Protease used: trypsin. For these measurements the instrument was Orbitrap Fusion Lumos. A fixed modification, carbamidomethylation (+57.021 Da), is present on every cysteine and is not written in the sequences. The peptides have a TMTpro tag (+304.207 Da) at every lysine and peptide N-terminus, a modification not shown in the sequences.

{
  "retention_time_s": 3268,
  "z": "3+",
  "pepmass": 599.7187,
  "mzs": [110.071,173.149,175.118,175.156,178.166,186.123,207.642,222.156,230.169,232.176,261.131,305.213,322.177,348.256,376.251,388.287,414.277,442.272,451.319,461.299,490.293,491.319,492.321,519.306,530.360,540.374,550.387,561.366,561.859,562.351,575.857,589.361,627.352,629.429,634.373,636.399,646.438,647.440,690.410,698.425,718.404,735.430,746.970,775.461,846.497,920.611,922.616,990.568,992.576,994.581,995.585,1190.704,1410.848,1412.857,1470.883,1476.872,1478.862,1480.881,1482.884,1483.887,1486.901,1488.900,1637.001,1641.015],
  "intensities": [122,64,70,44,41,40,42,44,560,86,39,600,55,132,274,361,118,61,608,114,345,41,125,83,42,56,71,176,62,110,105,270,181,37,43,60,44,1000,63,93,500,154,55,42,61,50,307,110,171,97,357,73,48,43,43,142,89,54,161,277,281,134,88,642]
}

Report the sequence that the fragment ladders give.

Since the precursor at m/z 599.7187 has charge 3+, its neutral mass is 1796.134 Da.

y-ion ladder, read starting at the C-terminus, from H2O plus a proton (19.018):
y1 451.319: +432.301 = K(+304.21)
y2 550.387: +99.068 = V
y3 647.440: +97.053 = P
Beyond the last y ion, up to the whole peptide (MH+): 1149.70 = a gap that this step does not resolve

b-ion series, N-terminus onward, starting at 1.007 (a proton):
b1 376.251: +375.244 = A with the terminal +304.21
b2 490.293: +114.042 = N
b3 589.361: +99.068 = V
b4 718.404: +129.043 = E

Between the cleavages of b 718.404 and y 647.440, by the precursor mass: 432.30 = K(+304.21)

The peptide comes out as ANVEKPVK, calculated mass 1796.134 Da.

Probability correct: 0.99
Fragment assignments: 305.213 is cleaved tag, 348.256 is a1, 376.251 is b1, 451.319 is y1, 490.293 is b2, 540.374 is y4 2+, 550.387 is y2, 561.366 is a3, 575.857 is b5 2+, 589.361 is b3, 629.429 is y3-H2O, 647.440 is y3, 690.410 is a4, 718.404 is b4, 775.461 is int NVEK